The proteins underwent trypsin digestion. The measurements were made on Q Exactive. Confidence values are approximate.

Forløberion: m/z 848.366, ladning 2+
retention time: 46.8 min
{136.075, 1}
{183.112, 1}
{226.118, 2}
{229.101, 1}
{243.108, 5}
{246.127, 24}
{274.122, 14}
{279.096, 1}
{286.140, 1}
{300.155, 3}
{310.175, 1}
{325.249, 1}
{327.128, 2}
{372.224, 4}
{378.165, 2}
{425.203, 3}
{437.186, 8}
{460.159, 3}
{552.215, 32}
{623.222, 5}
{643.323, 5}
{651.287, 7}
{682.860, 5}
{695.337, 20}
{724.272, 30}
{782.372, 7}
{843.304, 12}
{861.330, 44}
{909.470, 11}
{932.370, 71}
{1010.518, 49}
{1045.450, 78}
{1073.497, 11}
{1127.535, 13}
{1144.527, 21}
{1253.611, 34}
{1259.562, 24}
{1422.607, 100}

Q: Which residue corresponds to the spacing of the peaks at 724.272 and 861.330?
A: The gap amounts to 137.058; the matching residue is histidine (H) at residue mass 137.059.

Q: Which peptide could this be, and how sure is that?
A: C(cam)LYDVLAHTYGC(cam)HS, 0.99

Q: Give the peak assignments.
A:
- y(12), 1422.607
- y(9), 1045.450
- y(8), 932.370
- y(7), 861.330
- b(4), 552.215
- y(6), 724.272
- y(11), 1259.562
- a(2), 246.127
- y(10), 1144.527
- b(2), 274.122
- b(9), 1073.497
- b(3), 437.186
- b(5), 651.287
- y(5), 623.222
- y(2), 243.108
- y(4), 460.159
- int(YDV), 378.165
- int(YD), 279.096
- Y immonium, 136.075
Another precursor seems to contribute: VGESAGWTTIGNVDYK (2+), giving b(3) 286.140, y(2) 310.175, y(3) 425.203, y(6) 695.337, y(8) 909.470, y(9) 1010.518, y(11) 1253.611